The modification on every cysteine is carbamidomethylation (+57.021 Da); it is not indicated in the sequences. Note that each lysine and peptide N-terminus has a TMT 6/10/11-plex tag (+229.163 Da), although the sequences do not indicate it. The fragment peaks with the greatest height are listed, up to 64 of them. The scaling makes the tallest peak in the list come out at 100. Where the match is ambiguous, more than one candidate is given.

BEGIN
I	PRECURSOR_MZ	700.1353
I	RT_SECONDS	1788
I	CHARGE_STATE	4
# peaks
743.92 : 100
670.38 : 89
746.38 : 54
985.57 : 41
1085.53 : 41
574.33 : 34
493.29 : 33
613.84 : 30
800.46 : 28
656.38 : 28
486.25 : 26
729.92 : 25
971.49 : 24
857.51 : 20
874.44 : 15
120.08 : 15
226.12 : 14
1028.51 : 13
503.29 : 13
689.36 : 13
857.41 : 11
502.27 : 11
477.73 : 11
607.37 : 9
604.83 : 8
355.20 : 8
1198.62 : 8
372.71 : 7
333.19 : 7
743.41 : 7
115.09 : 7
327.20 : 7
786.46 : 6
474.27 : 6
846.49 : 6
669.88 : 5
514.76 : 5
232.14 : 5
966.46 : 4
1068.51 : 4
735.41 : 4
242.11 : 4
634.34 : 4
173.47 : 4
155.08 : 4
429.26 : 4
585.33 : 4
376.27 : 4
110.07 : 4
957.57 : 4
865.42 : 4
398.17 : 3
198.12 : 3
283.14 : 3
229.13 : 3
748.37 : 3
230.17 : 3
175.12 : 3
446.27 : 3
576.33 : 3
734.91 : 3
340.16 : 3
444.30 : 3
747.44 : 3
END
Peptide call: TIYHIQPSGLFIIGGPQGDAGLTGR
Certainty: confident
Mods: only the fixed ones; Molecular formula: C124[13C]4H202N33[15N]O36; Monoisotopic mass: 2796.5126 Da; Error: -0.2 ppm; Matched intensity: 86%; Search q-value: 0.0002; Protein: S-adenosylmethionine synthase (CTHT_0009260, G0S098); Precursor neutral mass: 2796.512 Da; Order not fixed by the main ion series: T1-I2, P7-S8
Fragment matches:
imm. H 110.07
imm. F 120.08
GP internal 155.08
y_1 175.12
QP-CO internal 198.12
QP internal 226.12
tag ion 230.17
y_2 232.14
PSG internal 242.11
GPQ internal 283.14
y_3 333.19
GGPQ internal 340.16
PSGL internal 355.20
b_4²⁺ 372.71
PQGD internal 398.17
b_5²⁺ 429.26
b_2 444.30
y_4 446.27
y_10-NH3²⁺ 477.73
y_10²⁺ 486.25
b_6²⁺ 493.29
PSGLF internal 502.27
y_5 503.29
y_11²⁺ 514.76
y_6 574.33
b_8-H2O²⁺ 576.33
b_8²⁺ 585.33
b_9-H2O²⁺ 604.83
b_3 607.37
b_9²⁺ 613.84
b_10²⁺ 670.38
y_7 689.36
b_11-H2O²⁺ 734.91
b_11-NH3²⁺ 735.41
b_11²⁺ 743.92
y_8 746.38
b_12²⁺ 800.46
y_9-NH3 857.41
b_5 857.51
y_9 874.44
a_6 957.57
y_10 971.49
b_6 985.57
y_11 1028.51
y_12-NH3 1068.51
y_12 1085.53
y_13 1198.62

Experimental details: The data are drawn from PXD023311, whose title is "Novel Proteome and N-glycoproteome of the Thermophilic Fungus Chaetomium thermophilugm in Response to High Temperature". Species sampled: Thermochaetoides thermophila. Sample conditions: strain: CGMCC 3.17990; material: mycelium; medium: CCM medium; time: 3 days growth; temperature: 30, 50 and 55 °C mixed in one TMT set; fraction: 9. The peptides result from digestion with trypsin. The measurements used Q Exactive Plus as the mass spectrometer and HCD for fragmentation.